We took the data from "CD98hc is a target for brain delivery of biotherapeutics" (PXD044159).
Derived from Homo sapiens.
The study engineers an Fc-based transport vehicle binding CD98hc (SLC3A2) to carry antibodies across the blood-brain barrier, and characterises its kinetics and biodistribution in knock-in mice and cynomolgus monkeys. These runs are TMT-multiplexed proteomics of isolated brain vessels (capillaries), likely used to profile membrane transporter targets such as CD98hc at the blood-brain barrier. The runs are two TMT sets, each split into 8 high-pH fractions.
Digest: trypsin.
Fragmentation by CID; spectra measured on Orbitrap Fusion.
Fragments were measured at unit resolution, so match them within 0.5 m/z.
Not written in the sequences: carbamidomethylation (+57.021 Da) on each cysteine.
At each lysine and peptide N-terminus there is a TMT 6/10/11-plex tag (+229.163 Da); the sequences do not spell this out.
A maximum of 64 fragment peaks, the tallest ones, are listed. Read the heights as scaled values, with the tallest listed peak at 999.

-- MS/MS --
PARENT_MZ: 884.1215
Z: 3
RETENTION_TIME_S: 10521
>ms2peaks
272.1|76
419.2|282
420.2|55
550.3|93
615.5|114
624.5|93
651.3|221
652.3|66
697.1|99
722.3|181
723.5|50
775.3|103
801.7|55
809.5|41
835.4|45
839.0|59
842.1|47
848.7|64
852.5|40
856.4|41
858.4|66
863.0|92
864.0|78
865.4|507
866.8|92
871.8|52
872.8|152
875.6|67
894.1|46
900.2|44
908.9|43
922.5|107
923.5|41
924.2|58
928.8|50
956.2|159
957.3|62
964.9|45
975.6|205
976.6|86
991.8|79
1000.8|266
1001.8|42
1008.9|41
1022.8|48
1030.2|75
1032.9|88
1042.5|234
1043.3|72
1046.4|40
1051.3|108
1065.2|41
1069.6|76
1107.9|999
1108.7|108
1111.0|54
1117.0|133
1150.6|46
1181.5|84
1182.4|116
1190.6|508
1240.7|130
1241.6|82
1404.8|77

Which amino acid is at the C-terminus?
R, arginine.

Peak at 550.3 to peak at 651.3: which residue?
For a gap of 101.0, the match is threonine (T), with residue mass 101.0.

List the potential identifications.
QFAAQTVGNTYGNFSLATMFPR - 90%

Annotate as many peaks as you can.
  1107.9 b19-18^2
  865.4 b14^2
  419.2 y3
  1000.8 b17^2
  651.3 y5
  975.6 b7
  722.3 y6
  956.2 b16-18^2
  1117.0 b19^2
  1240.7 y11
  1051.3 b18^2
  922.5 y8
  697.1 b11-18^2
  550.3 y4
  624.5 b10^2
  976.6 b7 iso1
  1241.6 y11 iso1
  1069.6 y9
  272.1 y2
  652.3 y5 iso1
  420.2 y3 iso1
  723.5 y6 iso1
  835.4 y7
  923.5 y8 iso1

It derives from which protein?
UBX domain-containing protein 4 (UBXN4, Q92575), residues 347 to 368.

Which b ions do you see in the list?
b7, b10, b14, b17, b18 and b19.

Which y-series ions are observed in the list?
y2, y3, y4, y5, y6, y7, y8, y9 and y11.

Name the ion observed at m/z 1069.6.
m/z 1069.6 is labelled y9, which refers to the last 9 residues (FSLATMFPR), charge 1+.